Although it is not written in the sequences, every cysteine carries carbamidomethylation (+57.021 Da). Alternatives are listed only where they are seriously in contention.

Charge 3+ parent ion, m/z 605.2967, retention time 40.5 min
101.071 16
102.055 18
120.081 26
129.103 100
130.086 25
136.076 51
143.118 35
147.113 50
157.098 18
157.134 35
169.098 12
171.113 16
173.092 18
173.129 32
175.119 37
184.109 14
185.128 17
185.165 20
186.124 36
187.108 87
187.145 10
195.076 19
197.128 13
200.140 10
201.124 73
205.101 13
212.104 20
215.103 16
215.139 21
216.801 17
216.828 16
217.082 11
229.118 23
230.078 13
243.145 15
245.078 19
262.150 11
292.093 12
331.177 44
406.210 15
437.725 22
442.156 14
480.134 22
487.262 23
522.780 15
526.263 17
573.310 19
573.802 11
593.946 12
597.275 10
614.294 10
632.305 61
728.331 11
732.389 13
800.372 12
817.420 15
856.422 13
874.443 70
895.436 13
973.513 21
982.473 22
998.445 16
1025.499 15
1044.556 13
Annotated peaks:
ion	m/z
y(1)	147.113
y(3)	406.210
y(5)	632.305
y(7)	817.420
y(8)	874.443
y(8)^2	437.725
y(9)	973.513
y(9)^2	487.262
y(10)	1044.556
y(10)^2	522.780
y(11)^2	573.310
b(2)	212.104
y(1)-H2O	129.103
y(1)-NH3	130.086
y(2)-H2O	331.177
y(5)-H2O	614.294
b(2)-NH3	195.076
a(2)	184.109
int. GGK	243.145
int. PNDD	442.156
imm E	102.055
ID: NPNDDLTAVGGKPEGW(+15.99)K
Assignment confidence: 75%
Not ruled out: other, 25%

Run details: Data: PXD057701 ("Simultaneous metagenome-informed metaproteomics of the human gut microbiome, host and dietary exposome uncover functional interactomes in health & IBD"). The study's record names Homo sapiens and Mus musculus. Metagenome-informed metaproteomics of stool and mucosa was used to profile host, dietary and microbial proteins together in mice and humans under colonization, diet changes, antibiotic perturbation and inflammation. These runs are mouse stool samples taken at different days of an antibiotic (ampicillin) perturbation. Digestion protease: trypsin. Spectra were acquired by HCD fragmentation.